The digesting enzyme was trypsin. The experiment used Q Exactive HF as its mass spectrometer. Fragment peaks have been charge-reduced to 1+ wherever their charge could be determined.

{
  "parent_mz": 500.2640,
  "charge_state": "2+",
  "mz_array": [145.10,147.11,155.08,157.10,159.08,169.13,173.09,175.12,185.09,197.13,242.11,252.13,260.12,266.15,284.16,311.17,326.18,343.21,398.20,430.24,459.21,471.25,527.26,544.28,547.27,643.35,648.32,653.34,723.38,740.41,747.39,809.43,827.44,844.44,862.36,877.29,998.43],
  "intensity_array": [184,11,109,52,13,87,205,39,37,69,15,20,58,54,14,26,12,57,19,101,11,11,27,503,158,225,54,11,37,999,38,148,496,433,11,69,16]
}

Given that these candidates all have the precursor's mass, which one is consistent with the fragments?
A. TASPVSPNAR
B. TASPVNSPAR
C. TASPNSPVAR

Best fit: B
How many b and y ions match? 7 for A, 9 for B and 6 for C.

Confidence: very high
Peak identities:
y1 175.12
y3 343.21
y4 430.24
y5 544.28
y6 643.35
y7 740.41
y8 827.44
b2 173.09
b3 260.12
y3-17 326.18
y5-17 527.26
y7-17 723.38
y8-18 809.43
b2-18 155.08
b3-18 242.11
a2 145.10
SP-28 internal 157.10
AS internal 159.08
PV-28 internal 169.13
SP internal 185.09
PV internal 197.13
SPV-18 internal 266.15
SPV internal 284.16
PVN internal 311.17
SPVN internal 398.20